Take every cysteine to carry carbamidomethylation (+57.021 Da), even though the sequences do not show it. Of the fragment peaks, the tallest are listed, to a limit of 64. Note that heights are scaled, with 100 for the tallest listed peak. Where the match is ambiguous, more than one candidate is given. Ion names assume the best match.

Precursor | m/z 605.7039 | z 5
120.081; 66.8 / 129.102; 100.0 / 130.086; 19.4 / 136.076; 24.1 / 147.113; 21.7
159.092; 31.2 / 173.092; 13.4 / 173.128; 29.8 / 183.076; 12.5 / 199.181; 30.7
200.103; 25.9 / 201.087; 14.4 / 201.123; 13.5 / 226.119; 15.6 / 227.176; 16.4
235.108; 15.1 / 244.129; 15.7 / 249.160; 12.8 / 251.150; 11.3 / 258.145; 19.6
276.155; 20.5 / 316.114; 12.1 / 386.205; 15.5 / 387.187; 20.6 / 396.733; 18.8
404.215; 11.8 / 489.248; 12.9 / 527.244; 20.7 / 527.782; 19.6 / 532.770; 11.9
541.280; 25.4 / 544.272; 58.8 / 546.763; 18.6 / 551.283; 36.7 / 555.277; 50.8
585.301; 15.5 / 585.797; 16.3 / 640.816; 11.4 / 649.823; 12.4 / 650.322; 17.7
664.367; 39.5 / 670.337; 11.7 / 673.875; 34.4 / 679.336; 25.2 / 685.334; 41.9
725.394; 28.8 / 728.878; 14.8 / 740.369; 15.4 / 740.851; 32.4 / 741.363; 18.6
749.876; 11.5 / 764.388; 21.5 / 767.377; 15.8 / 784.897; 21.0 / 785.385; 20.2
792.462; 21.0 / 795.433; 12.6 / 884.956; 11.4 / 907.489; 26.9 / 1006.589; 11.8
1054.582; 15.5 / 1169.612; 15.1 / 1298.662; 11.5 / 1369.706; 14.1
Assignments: 147.113 is y1 +K; 276.155 is y2 +E; 404.215 is y3 +Q; 551.283 is y4 +F; 664.367 is y5 +L; 792.462 is y6 +K; 396.733 is y6^2; 907.489 is y7 +D; 527.782 is y8^2 +F; 585.301 is y9^2 +D; 649.823 is y10^2 +E; 685.334 is y11^2 +A; 544.272 is b6; 555.277 is b10^2; 679.336 is b12^2 +FT; 728.878 is b13^2 +V; 764.388 is b14^2 +A; 129.102 is y1-H2O; 130.086 is y1-NH3; 258.145 is y2-H2O; 386.205 is y3-H2O; 387.187 is y3-NH3; 640.816 is y10-H2O^2; 740.369 is y12-H2O^2; 740.851 is y12-NH3^2; 527.244 is b6-NH3; 546.763 is b10-NH3^2; 670.337 is b12-H2O^2; 173.092 is int. AE-CO; 173.128 is int. TV-CO; 183.076 is int. AE-H2O; 200.103 is int. AQ; 201.087 is int. AE; 201.123 is int. TV; 244.129 is int. DK; 316.114 is int. AED; 120.081 is imm(F); 159.092 is imm(W); 650.322 is y10^2+i
Putative peptide: KGVSGDWKNHFTVAQAEDFDKLFQEK, probability 99%
Formula: C137H202N36O42
Neutral mass: 3023.483 Da

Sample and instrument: Organism: Homo sapiens. Sample details: clinical group: histologically normal; time: fetal; material: gut; extract: basic reversed-phase peptide fractionation; method: basic reversed-phase fractionation, LTQ Orbitrap Elite; fraction: 16. The peptides come from proteins digested with trypsin. These are HCD spectra.